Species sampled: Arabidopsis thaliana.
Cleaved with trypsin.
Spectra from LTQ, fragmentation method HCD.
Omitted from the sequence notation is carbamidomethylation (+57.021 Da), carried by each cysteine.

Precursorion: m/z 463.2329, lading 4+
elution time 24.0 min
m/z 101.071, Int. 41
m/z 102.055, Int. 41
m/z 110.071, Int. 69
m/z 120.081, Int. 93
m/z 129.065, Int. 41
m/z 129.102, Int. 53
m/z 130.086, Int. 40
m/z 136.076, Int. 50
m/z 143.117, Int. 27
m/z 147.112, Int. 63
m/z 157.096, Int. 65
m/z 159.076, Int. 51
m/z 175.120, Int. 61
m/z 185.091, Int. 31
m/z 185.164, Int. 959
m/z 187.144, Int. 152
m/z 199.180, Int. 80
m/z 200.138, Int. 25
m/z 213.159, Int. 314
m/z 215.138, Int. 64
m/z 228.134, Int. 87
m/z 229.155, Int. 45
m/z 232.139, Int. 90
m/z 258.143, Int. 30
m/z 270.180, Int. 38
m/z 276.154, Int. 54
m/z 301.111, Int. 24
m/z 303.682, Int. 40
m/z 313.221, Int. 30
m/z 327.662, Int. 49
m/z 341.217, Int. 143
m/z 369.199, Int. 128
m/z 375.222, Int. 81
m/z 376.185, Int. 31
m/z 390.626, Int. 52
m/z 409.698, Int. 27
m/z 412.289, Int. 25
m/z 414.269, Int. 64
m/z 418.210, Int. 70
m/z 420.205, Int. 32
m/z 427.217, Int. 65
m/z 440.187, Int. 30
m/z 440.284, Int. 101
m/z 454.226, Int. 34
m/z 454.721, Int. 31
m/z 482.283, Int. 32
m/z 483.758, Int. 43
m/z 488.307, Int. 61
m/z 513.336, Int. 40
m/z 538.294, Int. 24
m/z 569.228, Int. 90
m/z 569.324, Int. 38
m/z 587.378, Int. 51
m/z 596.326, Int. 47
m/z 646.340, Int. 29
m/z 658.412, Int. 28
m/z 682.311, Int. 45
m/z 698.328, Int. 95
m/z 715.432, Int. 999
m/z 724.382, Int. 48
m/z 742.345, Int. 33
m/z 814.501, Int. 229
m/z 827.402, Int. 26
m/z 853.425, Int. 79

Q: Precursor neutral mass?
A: Mass (neutral) 1848.902 Da, computed as (m/z − 1.00728) × 4.

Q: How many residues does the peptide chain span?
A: 16 residues in total.

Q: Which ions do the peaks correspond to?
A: 101.071 is imm(Q), 102.055 is imm(E), 110.071 is imm(H), 175.120 is y1, 232.139 is y2, 369.199 is y3, 418.210 is y7-H2O++, 427.217 is y7++, 440.187 is b4, 482.283 is y4, 483.758 is y8++, 569.228 is b5, 596.326 is y5, 682.311 is b6, 724.382 is y6, 853.425 is y7

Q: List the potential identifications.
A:
* SSHQELTTIEQNIHGR (prob. 99%)

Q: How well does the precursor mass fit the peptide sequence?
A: Theory gives m/z 463.2342; the error is then -2.9 ppm.